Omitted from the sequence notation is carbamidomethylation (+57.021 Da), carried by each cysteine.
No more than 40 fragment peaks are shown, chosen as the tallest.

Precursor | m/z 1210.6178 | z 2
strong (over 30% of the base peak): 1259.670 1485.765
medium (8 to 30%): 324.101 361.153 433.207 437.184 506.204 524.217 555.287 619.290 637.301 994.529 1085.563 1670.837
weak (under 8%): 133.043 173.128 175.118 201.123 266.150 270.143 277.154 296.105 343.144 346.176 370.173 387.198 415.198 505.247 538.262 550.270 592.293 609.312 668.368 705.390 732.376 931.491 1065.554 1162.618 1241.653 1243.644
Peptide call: SICYLLGQPEPPAPGTALPAPDR
Reliability: 99%
Matched intensity: 90%; Backbone bonds with an ion: 14 of 22; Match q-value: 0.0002; Precursor neutral mass: 2419.221 Da; Stretches of unproven order: S1-I2, G7-Q8, P9-E10, P14-A17, P19-A20, P21-D22
Peak assignments: imm C(cam) 133.043, a2 173.128, y1 175.118, b2 201.123, internal-PPA 266.150, internal-YL 277.154, internal-CY-CO 296.105, internal-CY 324.101, b3-H2O 343.144, b3 361.153, y3-NH3 370.173, y3 387.198, internal-ICY 437.184, b4-H2O 506.204, b4 524.217, y5-NH3 538.262, internal-ICYL 550.270, y5 555.287, b5-H2O 619.290, b5 637.301, y6 668.368, b6-H2O 732.376, y10 994.529, y11 1065.554, y12 1162.618, y13-H2O 1241.653, y13 1259.670, y15 1485.765, y17 1670.837

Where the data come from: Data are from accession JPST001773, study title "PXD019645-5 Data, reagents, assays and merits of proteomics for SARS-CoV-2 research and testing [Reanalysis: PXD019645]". The proteins were cleaved with trypsin. The mass spectrometer used for acquisition was Orbitrap Fusion Lumos.